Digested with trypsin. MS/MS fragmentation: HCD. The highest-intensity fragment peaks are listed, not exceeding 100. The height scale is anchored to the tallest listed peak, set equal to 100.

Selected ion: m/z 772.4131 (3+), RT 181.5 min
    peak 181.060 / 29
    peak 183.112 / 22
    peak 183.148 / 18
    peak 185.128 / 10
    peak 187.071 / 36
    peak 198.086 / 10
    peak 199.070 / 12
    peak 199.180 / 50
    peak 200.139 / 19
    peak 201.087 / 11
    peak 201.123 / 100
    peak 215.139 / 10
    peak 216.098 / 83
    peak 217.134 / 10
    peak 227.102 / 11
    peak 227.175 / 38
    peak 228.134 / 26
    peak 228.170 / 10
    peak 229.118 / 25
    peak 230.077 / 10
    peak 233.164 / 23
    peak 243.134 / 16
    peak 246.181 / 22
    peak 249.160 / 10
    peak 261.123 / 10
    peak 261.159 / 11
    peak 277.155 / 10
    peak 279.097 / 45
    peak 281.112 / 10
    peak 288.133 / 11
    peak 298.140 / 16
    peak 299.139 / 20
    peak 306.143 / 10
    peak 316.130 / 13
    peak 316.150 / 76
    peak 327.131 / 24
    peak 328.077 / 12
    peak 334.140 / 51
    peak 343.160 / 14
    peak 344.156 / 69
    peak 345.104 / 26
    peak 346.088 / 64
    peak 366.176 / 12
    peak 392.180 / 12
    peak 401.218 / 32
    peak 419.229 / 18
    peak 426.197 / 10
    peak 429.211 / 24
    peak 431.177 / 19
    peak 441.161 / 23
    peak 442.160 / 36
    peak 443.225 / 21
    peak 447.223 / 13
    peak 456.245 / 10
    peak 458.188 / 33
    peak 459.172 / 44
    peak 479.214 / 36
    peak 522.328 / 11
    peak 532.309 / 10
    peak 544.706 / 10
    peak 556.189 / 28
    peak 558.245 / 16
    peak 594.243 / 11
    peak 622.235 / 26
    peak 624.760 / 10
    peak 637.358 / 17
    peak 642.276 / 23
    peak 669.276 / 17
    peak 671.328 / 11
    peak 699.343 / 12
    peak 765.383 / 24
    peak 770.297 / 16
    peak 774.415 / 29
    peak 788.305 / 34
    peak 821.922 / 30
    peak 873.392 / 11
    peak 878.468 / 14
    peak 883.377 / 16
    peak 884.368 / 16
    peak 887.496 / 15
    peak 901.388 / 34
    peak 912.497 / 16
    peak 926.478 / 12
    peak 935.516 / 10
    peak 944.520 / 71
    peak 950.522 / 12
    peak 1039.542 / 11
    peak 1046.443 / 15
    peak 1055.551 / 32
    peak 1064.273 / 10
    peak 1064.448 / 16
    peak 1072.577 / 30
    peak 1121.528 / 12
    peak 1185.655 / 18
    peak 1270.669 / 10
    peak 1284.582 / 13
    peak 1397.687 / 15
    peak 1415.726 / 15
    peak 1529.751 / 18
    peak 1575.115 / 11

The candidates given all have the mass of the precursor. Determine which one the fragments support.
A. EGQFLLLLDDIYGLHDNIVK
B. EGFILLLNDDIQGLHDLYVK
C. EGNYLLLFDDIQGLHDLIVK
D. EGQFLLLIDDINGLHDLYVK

B

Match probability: 99%
Peak assignments:
246.181: y2
522.328: y4
637.358: y5
774.415: y6
887.496: y7
944.520: y8
1072.577: y9
1185.655: y10
1415.726: y12
1529.751: y13
765.383: y13²⁺
821.922: y14²⁺
878.468: y15²⁺
187.071: b2
334.140: b3
447.223: b4
228.170: y2-H2O
1055.551: y9-NH3
316.130: b3-H2O
429.211: b4-H2O
306.143: a3
419.229: a4
343.160: int. LND
345.104: int. NDD
366.176: int. LHD
392.180: int. DLY
456.245: int. LLND
458.188: int. LNDD